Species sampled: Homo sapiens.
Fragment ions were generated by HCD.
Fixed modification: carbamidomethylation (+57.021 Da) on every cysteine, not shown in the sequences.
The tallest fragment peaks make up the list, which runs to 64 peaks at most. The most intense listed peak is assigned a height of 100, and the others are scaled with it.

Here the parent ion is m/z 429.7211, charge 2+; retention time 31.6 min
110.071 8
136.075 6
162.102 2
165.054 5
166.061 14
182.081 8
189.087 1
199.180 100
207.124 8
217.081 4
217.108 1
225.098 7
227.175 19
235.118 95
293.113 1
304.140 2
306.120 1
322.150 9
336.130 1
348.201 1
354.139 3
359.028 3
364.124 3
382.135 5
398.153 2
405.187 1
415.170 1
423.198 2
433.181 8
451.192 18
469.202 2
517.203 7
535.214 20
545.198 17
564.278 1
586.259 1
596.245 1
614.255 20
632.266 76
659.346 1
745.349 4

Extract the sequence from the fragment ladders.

Precursor m/z = 429.7211, charge = 2+, neutral mass = 857.428 Da.

y-ion ladder, read starting at the C-terminus, from H2O plus a proton (19.018):
y1 182.081: +163.063 = Y
y3 398.153: +216.072 = possibly D + T, or E + S (order not shown)
y4 535.214: +137.061 = H
y5 632.266: +97.052 = P
y6 745.349: +113.083 = L/I
What is left from the last y ion to MH+: 113.09 = L/I

Result: LLPH(216.072 Da)Y, incomplete where a mass is shown. Each L may be isoleucine.

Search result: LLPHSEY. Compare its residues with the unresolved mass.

Gap 216.072 -> SE (216.075)
Its calculated mass is 857.428 Da, and the precursor gives 857.428.

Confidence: very high
Peak annotations:
  182.081 y1
  398.153 y3
  535.214 y4
  632.266 y5
  745.349 y6
  227.175 b2
  293.113 y2-18
  517.203 y4-18
  614.255 y5-18
  659.346 b6-18
  199.180 a2
  189.087 internal SE-28
  207.124 internal PH-28
  217.081 internal SE
  225.098 internal HS
  235.118 internal PH
  304.140 internal PHS-18
  322.150 internal PHS
  336.130 internal HSE-18
  348.201 internal LPH
  354.139 internal HSE
  451.192 internal PHSE
  110.071 Imm-H
  136.075 Imm-Y